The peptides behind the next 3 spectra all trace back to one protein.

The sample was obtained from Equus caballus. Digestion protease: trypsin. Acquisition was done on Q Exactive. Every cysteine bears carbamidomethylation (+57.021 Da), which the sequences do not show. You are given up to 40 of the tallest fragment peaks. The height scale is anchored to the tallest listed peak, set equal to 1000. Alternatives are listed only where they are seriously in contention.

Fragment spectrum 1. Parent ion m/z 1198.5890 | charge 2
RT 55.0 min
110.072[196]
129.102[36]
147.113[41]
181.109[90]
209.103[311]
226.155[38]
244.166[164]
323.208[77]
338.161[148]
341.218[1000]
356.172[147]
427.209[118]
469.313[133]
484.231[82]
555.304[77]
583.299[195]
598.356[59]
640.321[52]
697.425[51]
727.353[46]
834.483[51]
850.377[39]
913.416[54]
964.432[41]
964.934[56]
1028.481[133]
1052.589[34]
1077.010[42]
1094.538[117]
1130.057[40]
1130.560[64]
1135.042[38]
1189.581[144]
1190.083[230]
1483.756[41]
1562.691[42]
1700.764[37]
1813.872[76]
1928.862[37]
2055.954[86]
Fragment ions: 147.113 y1, 244.166 y2, 341.218 y3, 469.313 y4, 598.356 y5, 697.425 y6, 834.483 y7, 1052.589 y9, 1483.756 y14, 1813.872 y18, 1094.538 y22²⁺, 1130.057 y23²⁺, 209.103 b2, 356.172 b3, 427.209 b4, 484.231 b5, 583.299 b6, 640.321 b7, 727.353 b8, 913.416 b10, 1562.691 b17, 850.377 b18²⁺, 964.432 b20²⁺, 2055.954 b21, 1028.481 b21²⁺, 1077.010 b22²⁺, 129.102 y1-H2O, 226.155 y2-H2O, 323.208 y3-H2O, 338.161 b3-H2O, 181.109 a2, 555.304 a6, 1189.581 prec-H2O²⁺, 1190.083 prec-NH3²⁺, 110.072 imm. H, 964.934 b20²⁺ iso1, 1130.560 y23²⁺ iso1
Proposed sequence: HAFAGVGSGESASGEAFHVEKPPK
Estimated confidence: confident, 99%

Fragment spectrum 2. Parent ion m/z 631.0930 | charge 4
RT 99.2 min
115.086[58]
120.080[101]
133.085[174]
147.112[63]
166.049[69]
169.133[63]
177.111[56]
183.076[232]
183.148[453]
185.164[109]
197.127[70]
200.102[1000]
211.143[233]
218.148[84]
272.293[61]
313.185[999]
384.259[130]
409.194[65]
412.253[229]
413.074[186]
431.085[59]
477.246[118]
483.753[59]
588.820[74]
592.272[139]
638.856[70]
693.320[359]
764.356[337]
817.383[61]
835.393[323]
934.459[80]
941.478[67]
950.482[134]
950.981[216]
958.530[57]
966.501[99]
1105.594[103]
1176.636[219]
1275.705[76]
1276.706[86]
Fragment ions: 147.112 y1, 218.148 y2, 477.246 y4, 592.272 y5, 693.320 y6, 764.356 y7, 835.393 y8, 934.459 y9, 950.482 y18²⁺, 200.102 b2, 313.185 b3, 412.253 b4, 817.383 y8-H2O, 409.194 y8-H2O²⁺, 941.478 y18-H2O²⁺, 183.076 b2-NH3, 384.259 a4, 169.133 int(VP-CO), 183.148 int(PL-CO), 197.127 int(VP), 211.143 int(PL), 120.080 imm. F, 950.981 y18²⁺ iso1
Proposed sequence: AQLVPLPVSVHVEFAVAATDCVAK
Estimated confidence: confident, 99%

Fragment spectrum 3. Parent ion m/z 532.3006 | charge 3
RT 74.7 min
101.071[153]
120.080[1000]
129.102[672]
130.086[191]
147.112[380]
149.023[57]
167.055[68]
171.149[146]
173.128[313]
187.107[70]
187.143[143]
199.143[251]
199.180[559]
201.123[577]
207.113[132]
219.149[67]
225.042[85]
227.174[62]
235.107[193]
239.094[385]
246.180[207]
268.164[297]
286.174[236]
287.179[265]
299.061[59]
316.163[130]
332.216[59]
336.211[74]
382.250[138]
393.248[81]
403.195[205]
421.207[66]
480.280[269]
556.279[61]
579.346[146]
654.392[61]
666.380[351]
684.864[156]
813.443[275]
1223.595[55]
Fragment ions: 147.112 y1, 246.180 y2, 393.248 y3, 480.280 y4, 579.346 y5, 666.380 y6, 813.443 y7, 684.864 y12²⁺, 227.174 b2, 654.392 b6, 129.102 y1-H2O, 130.086 y1-NH3, 1223.595 y11-NH3, 199.180 a2, 187.107 int(SV), 207.113 int(FS-CO), 235.107 int(FS), 421.207 int(FSVS), 101.071 imm. Q, 120.080 imm. F
Proposed sequence: LLKQNGQFSVSFVK
Estimated confidence: probable, 90%

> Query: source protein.
Alpha-2-HS-glycoprotein (AHSG, A0A5F5Q0V8).

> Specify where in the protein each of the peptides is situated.
LLKQNGQFSVSFVK (117-130), AQLVPLPVSVHVEFAVAATDCVAK (187-210), HAFAGVGSGESASGEAFHVEKPPK (314-337).

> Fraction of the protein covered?
Coverage = 62/363 residues = 17%.